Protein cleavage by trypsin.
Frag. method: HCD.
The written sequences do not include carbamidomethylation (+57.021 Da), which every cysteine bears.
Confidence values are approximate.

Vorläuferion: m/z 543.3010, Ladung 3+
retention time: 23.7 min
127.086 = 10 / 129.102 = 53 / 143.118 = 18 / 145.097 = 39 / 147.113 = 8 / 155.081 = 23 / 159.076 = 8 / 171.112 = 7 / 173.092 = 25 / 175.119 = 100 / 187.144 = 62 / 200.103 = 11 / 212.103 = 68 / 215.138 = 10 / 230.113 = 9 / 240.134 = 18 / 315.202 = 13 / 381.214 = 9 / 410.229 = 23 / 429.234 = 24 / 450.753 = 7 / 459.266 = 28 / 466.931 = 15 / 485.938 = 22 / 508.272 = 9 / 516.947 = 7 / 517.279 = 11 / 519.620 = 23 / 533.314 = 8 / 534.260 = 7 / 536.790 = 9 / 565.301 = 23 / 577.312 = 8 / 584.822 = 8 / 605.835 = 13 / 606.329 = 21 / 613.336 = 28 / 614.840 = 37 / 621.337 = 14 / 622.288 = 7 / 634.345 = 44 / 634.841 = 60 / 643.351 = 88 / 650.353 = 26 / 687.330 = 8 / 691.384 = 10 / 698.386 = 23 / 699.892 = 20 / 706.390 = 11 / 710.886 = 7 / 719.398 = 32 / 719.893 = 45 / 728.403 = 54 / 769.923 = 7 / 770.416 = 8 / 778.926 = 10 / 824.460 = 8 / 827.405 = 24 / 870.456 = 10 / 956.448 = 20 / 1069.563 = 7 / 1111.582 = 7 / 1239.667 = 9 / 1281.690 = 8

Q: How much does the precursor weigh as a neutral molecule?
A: Using (m/z − 1.00728) × 3, the mass is 1626.881 Da.

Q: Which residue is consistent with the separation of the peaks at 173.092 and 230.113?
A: The residue matching the gap of 57.021 is glycine (G), residue mass 57.021.

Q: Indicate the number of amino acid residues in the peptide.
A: It has 15 residues.

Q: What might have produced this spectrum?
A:
#1 ATGLGPVDRVETTRR: 99%

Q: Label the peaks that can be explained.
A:
mz,ion
175.119,y1
533.314,y4
381.214,y6(2+)
459.266,y7(2+)
614.840,y10(2+)
643.351,y11(2+)
699.892,y12(2+)
466.931,y12(3+)
728.403,y13(2+)
485.938,y13(3+)
778.926,y14(2+)
519.620,y14(3+)
173.092,b2
230.113,b3
450.753,y7-17(2+)
605.835,y10-18(2+)
606.329,y10-17(2+)
634.345,y11-18(2+)
634.841,y11-17(2+)
691.384,y12-17(2+)
719.398,y13-18(2+)
719.893,y13-17(2+)
769.923,y14-18(2+)
770.416,y14-17(2+)
155.081,b2-18
212.103,b3-18
145.097,a2
143.118,internal-GL-28
159.076,internal-TG
171.112,internal-GL